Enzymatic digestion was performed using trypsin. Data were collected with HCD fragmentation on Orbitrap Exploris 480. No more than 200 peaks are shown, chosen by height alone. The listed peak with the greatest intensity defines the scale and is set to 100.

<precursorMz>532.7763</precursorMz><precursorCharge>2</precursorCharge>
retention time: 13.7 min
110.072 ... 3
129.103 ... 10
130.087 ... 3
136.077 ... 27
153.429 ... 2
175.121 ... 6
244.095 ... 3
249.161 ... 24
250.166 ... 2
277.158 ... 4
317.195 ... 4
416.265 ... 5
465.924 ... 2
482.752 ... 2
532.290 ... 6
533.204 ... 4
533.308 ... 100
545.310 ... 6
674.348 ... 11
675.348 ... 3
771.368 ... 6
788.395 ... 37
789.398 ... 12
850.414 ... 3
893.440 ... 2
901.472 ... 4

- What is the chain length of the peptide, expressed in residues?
  9 residues long.

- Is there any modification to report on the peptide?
  None to report.

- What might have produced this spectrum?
  YLNEEVAAR
P(correct): 0.99

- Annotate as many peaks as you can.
  Y immonium = 136.077 | y1 = 175.121 | internal NE = 244.095 | a2 = 249.161 | a2 M+1 = 250.166 | b2 = 277.158 | y3 = 317.195 | y4 = 416.265 | y5 = 545.310 | y6 = 674.348 | y6 M+1 = 675.348 | y7-NH3 = 771.368 | y7 = 788.395 | y7 M+1 = 789.398 | y8 = 901.472

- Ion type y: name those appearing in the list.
  y1, y3, y4, y5, y6, y7 and y8.

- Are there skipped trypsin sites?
  Zero.

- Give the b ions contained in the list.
  b2.